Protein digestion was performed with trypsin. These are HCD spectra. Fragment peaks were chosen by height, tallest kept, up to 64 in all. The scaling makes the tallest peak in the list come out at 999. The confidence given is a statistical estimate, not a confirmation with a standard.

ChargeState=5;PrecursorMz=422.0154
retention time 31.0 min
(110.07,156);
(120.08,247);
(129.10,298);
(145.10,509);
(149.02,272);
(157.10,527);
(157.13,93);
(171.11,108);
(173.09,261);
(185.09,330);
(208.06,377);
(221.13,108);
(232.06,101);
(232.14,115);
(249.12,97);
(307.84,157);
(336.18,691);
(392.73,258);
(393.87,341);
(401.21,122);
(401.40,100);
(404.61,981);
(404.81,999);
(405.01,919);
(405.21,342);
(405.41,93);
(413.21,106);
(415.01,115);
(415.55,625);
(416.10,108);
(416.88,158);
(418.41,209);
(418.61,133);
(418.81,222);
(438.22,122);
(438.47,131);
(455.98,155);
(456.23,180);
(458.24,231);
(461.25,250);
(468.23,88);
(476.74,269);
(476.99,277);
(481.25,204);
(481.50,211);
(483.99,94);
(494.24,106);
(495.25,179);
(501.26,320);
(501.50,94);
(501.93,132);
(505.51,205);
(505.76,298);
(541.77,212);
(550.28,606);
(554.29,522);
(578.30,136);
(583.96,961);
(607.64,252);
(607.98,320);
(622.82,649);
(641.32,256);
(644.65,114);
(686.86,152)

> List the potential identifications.
SPTATFEKHGEHLPRGEGR
Certainty: very high

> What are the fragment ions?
[(404.81, "y18⁵⁺ isotope"), (404.61, "y18⁵⁺"), (583.96, "y15³⁺"), (405.01, "y18⁵⁺ 2nd isotope"), (336.18, "y6²⁺"), (622.82, "y11²⁺"), (415.55, "y11³⁺"), (550.28, "y14³⁺"), (157.10, "a2"), (554.29, "y10²⁺"), (145.10, "internal TA-CO"), (405.21, "internal FEK"), (185.09, "b2"), (607.98, "y16³⁺ isotope"), (501.26, "y13³⁺"), (173.09, "internal TA"), (392.73, "y7²⁺"), (641.32, "y17³⁺"), (607.64, "y16³⁺"), (461.25, "y8²⁺"), (120.08, "F immonium"), (458.24, "y12³⁺"), (418.81, "parent-NH3⁵⁺ isotope"), (418.41, "parent-H2O⁵⁺"), (307.84, "y8³⁺"), (110.07, "H immonium"), (686.86, "y12²⁺"), (418.61, "parent-NH3⁵⁺"), (232.14, "y2"), (644.65, "b18³⁺"), (221.13, "internal TF-CO"), (249.12, "internal TF")]